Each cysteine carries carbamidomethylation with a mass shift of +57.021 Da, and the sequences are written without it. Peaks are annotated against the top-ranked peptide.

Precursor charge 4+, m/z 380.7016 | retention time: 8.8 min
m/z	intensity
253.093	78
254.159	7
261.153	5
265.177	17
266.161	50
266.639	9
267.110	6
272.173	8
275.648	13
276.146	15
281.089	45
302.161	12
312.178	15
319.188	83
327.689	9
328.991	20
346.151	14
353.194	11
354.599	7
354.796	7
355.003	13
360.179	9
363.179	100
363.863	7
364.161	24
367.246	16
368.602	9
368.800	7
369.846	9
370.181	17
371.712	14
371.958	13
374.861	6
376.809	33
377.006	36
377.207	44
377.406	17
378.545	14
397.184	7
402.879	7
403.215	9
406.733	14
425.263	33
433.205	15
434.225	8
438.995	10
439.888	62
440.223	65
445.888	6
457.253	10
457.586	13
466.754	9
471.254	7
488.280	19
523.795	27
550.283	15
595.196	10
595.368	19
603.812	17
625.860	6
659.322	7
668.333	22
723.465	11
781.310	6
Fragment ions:
y2 312.178
y3 425.263
y5 595.368
y6 723.465
y8++ 488.280
y9++ 523.795
y10++ 603.812
y10+++ 402.879
y11++ 668.333
y11+++ 445.888
y11-H2O++ 659.322
y10+++ isotope 403.215
First choice: AIECAHDKGIIHR
Assignment confidence: strong, 90%
Runners-up: none
Chemical formula: C64H106N22O19S
Calculated mass: 1518.7725 Da
Error: +3.1 ppm
Explained intensity: 15%
Backbone bonds with an ion: 8 of 12
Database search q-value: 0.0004
Precursor neutral mass: 1518.777 Da

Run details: Biological source: Myxococcus xanthus DK 1622. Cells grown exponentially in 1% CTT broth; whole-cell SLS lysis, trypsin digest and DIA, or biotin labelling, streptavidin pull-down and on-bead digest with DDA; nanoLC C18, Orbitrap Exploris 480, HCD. Sample conditions: strain: DK1622 background; material: cells. Peptides were produced with trypsin as the protease. Mass spectrometer: Orbitrap Exploris 480. Fragmentation method: HCD.